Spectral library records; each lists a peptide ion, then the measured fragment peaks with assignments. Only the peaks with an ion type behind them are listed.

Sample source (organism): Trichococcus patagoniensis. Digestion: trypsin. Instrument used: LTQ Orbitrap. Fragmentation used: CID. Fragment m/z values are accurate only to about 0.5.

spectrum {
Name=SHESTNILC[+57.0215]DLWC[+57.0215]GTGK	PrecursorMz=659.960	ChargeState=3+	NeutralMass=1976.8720
m/z (Th);Relative;Ion
441.62;303;b8++
521.93;440;y5 or b9++
579.15;155;b10++
635.74;279;b11++
690.22;99;y6-H2O
708.11;423;y6
728.57;614;b12++
769.31;354;b7 or y13++
808.70;185;b13++
837.22;410;b14++
878.96;422;b15-H2O++
882.12;320;b8
887.70;999;b15++
916.23;178;b16++
936.36;155;y8
1096.55;200;y9
}
Confidence in the match: 0.90

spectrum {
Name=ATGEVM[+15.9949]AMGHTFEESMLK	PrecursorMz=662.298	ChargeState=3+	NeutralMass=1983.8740
m/z (Th);Relative;Ion
589.51;100;y10++ or y5-H2O
638.71;82;y17+++
764.34;191;y13++
813.69;264;y14++
906.86;999;y16++
}
Confidence in the match: 0.90
Alternatives: ATGEVMAM[+15.9949]GHTFEESMLK (0.05)

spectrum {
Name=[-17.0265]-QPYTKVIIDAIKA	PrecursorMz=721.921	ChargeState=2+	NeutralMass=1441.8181
m/z (Th);Relative;Ion
330.96;140;y3
401.90;118;y4
517.25;181;y5
536.23;191;y10++
600.91;154;b5
630.25;134;y6
682.10;149;b6-H2O
700.21;381;b6
701.02;189;b6 isotope
712.93;320;prec-H2O++
813.19;518;b7
814.03;119;b7 isotope
842.20;450;y8
926.43;253;b8
927.29;175;b8 isotope
1041.18;999;b9
1112.26;461;b10
1207.46;339;b11-H2O
1208.34;275;b11-H2O isotope
1234.42;99;y11
}
Confidence in the match: 0.99